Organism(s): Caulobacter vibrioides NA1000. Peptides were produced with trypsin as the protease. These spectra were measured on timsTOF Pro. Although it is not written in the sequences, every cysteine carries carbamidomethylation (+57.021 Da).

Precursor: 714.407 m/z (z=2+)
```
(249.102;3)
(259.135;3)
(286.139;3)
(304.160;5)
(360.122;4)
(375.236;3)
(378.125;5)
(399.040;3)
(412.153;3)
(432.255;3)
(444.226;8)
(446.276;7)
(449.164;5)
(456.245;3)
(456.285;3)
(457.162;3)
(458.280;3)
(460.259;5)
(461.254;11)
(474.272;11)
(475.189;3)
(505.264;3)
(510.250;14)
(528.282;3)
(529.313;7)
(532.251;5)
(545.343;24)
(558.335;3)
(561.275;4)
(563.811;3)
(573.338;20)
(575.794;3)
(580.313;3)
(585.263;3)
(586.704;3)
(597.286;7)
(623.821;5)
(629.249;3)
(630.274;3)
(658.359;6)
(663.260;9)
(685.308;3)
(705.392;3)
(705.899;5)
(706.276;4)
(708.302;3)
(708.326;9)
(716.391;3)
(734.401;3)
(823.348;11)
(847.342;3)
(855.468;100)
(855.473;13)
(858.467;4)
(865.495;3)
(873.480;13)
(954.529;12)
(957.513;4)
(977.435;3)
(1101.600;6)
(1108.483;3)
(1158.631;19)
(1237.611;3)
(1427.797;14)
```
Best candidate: IGVGFVPAENLVGR, 80%; or none of these, 20%
Fragment ions:
y_8 855.468
a_6 545.343
b_6 573.338
y_11 1158.631
precursor 1427.797
y_9 954.529
b_5 474.272
a_5 446.276
y_10 1101.600
precursor-NH3^2 705.899
int ENLV 456.245
precursor-H2O^2 705.392
y_5 558.335